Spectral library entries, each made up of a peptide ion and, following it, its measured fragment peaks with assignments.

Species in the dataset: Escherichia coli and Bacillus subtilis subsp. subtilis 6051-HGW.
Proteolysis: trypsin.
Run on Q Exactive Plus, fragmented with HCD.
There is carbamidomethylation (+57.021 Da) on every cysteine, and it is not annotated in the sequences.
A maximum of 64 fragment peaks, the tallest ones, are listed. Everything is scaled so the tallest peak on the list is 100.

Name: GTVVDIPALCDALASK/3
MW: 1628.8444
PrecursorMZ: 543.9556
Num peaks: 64
113.071 11
129.103 17 y1-H2O
130.086 12 y1-NH3
131.081 21 a2
133.043 16 immonium C(cam)
141.065 10 b2-H2O
141.102 20 internal PA-CO
147.112 15 y1
159.076 18 b2
169.097 33 internal PA
171.149 18 internal VV-CO
173.128 11
185.128 8 internal AL
186.087 8
199.143 12 internal VV
201.123 30 y4-NH3 2+
215.102 4 internal VD
216.135 8 y2-H2O
218.149 6
229.118 13 internal DI
234.145 33 y2
240.134 61 b3-H2O
258.144 7 b3
276.065 4 internal CD
282.180 15 internal IPA
299.172 8
300.155 12 internal DAL
305.182 34 y3
314.171 42 internal VVD
347.102 23 internal CDA
357.215 6 b4
369.176 8
371.192 5 internal DALA
382.685 10 y7 2+
397.207 5 internal DIPA
399.260 9
418.268 18 y4
427.255 4 internal VVDI
439.226 7 y8 2+
454.229 4 b5-H2O
460.184 12 internal ALCD
468.248 13
472.240 10 b5
489.303 30 y5
516.313 23
523.271 83 y10 2+
531.223 14
539.303 4
557.241 13 internal PALCD
567.315 26 b6-H2O
573.255 12
579.815 8 y11 2+
585.327 26 b6
604.330 55 y6
629.399 17
640.333 8
700.440 14
735.406 8 b8-H2O
747.338 8 y7-NH3
753.417 12 b8
764.360 100 y7
877.444 41 y8
948.479 31 y9
1045.532 55 y10
Chance of being right: 0.99

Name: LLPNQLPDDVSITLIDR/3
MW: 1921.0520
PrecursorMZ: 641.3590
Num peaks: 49
148.517 4
173.129 54
175.119 55 y1
187.143 11
191.117 34
197.128 5
199.180 25 a2
201.123 22
207.112 9
212.102 7
215.138 6
219.113 6
235.108 6
290.146 6 y2
328.113 26 internal PDD
340.162 33 internal PNQ
346.183 42
364.150 6
381.432 4
390.685 5
399.191 6
403.231 43 y3
426.160 7
453.246 38 internal LPNQ
475.227 40
476.224 6
515.680 6
516.178 10
516.314 31 y4
566.331 11 b5
574.294 54
617.358 100 y5
679.410 20 b6
687.381 49
688.375 7
730.446 21 y6
773.329 10
778.397 7
780.356 20
816.422 23
817.479 60 y7
831.649 6
964.510 6
1006.517 7 b9
1050.521 25
1051.543 8
1174.600 9 b11-H2O
1243.635 9 y11
1903.979 7
Chance of being right: 0.99

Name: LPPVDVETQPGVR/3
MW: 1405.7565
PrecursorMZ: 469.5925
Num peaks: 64
101.071 18 immonium Q
102.055 15 immonium E
104.053 3
120.081 19
129.066 11
129.103 23
130.086 3
136.076 36
147.113 3
155.081 3 internal PG
158.093 4 y1-NH3
159.075 3
167.082 3
169.134 10 internal PV-CO
171.149 8
175.119 20 y1
183.150 13 a2
186.124 5
195.076 3
197.128 3 internal PV
211.145 11 b2
212.104 3 internal TQ-H2O
213.087 3
214.635 11 y4 2+
230.113 4 internal TQ
249.159 13
254.150 4 internal PGV
260.105 4
272.123 4
274.186 4 y2
294.182 12 internal PPV
312.155 9 internal PVD
320.675 3 y6-NH3 2+
331.210 9 y3
333.189 15
402.246 12
409.209 18 internal PPVD
411.232 14 y4-NH3
428.209 3
428.261 100 y4
446.272 3
508.278 4 internal PPVDV
513.276 3
522.292 5 b5
539.293 3 y5-NH3
556.319 9 y5
590.322 14
621.359 19 b6
621.739 3
637.320 5 internal PPVDVE
640.329 3
657.362 12 y6
662.373 16
668.843 5
737.392 17
738.377 3
750.400 10 b7
775.456 3
836.423 4
837.410 4
850.478 9
988.188 3
1000.506 4 y9
1345.331 3
Chance of being right: 0.99

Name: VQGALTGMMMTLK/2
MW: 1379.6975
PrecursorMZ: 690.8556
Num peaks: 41
96.773 23
96.779 50
101.071 10 immonium Q
117.102 48
120.081 37
129.102 16 y1-H2O
130.065 12
130.087 7 y1-NH3
136.076 39
147.113 13 y1
159.092 11
169.098 9
185.165 34
186.911 7
197.129 8 internal LT-H2O
200.140 7 a2
207.112 7
211.108 44 b2-NH3
213.161 9
215.140 30 internal LT
223.188 7
228.134 61 b2
282.182 14
285.156 16 b3
290.116 8 internal TGM
329.008 8
350.972 7
353.219 10
424.348 8
457.207 9
468.250 8
623.322 15 y5
626.395 8
632.318 9 y12-H2O 2+
754.372 9 y6
811.384 35 y7
912.427 39 y8
1025.508 34 y9
1153.578 100 y11
1154.567 15
1212.597 8
Chance of being right: 0.99